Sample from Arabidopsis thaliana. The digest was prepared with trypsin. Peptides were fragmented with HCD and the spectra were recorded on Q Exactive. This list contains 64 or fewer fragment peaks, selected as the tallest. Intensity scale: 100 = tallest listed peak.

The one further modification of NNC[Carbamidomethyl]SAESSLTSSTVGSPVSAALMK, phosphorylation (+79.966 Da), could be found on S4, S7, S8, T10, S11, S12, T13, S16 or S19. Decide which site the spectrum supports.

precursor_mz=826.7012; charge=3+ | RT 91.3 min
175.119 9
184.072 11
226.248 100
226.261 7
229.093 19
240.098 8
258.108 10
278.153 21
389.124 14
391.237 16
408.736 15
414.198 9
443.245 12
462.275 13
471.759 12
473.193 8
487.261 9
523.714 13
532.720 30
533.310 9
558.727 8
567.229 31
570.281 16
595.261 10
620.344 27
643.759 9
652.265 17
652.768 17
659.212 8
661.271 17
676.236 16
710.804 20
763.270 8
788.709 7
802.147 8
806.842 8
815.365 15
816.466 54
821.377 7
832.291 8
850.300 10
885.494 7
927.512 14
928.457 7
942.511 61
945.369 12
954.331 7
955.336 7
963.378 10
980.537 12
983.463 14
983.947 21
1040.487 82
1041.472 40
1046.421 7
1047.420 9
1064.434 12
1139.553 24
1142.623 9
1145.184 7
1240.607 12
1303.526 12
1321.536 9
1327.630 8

S16 is the site: NNC[Carbamidomethyl]SAESSLTSSTVGS[Phospho]PVSAALMK. S16 fits y11(2+) at 570.281, y10 at 1040.487 and y11 at 1139.553; the alternative, T13, fails to. The assignment to S16 agrees with y8(2+) at 408.736, y6 at 620.344 and y8 at 816.466, while the assignment to S19 does not. Localization to S16 is in line with y11(2+) at 570.281, y10 at 1040.487 and y11 at 1139.553; localization to S12 is not.

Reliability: near certain, 99%
Peak identities: 229.09: b2, 278.15: y2, 389.12: b3, 391.24: y3, 408.74: y8(2+), 443.25: y9-H3PO4(2+), 462.28: y4, 471.76: y10-H3PO4(2+), 533.31: y5, 570.28: y11(2+), 620.34: y6, 659.21: b6-NH3, 676.24: b6, 763.27: b7, 816.47: y8, 832.29: b8-H2O, 850.30: b8, 885.49: y9-H3PO4, 942.51: y10-H3PO4, 945.37: b9-H2O, 963.38: b9, 983.46: y9, 1040.49: y10, 1046.42: b10-H2O, 1047.42: b10-H2O iso1, 1064.43: b10, 1139.55: y11, 1142.62: y12-H3PO4, 1240.61: y12, 1321.54: b13-H2O, 1327.63: y13